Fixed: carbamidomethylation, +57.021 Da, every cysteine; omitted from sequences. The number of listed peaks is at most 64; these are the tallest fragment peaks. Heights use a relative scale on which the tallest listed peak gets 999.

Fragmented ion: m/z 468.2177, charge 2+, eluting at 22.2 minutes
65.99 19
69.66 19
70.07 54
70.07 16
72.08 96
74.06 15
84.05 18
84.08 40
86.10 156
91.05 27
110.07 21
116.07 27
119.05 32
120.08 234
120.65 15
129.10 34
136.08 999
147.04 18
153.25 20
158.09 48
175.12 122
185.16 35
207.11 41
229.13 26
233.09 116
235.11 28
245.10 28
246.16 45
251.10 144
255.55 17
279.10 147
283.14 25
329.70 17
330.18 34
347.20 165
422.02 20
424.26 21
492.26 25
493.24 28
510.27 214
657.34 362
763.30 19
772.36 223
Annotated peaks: y1 +R (175.12), y2 +A (246.16), y3 +T (347.20), y4 +Y (510.27), y5 +F (657.34), y6 +D (772.36), b2 +YD (279.10), y1-NH3 (158.09), y2-NH3 (229.13), y3-NH3 (330.18), y4-H2O (492.26), y4-NH3 (493.24), a2 (251.10), Imm-T (74.06), Imm-F (120.08), Imm-Y (136.08)
Top hit: YDFYTAR, 0.99
Modified residues: none
Formula: C44H58N10O13
Precursor mass error: +2.5 ppm
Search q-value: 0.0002
Species: Anaerostipes caccae
Neutral mass: 934.421 Da
Order taken from the database: none

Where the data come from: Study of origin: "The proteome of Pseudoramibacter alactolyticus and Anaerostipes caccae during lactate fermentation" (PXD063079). The study covers Anaerostipes caccae and Pseudoramibacter alactolyticus. Recorded for this sample: material: cells; time: mid-exponential phase. The protein sample was treated with trypsin for digestion. Measured on Q Exactive (HCD).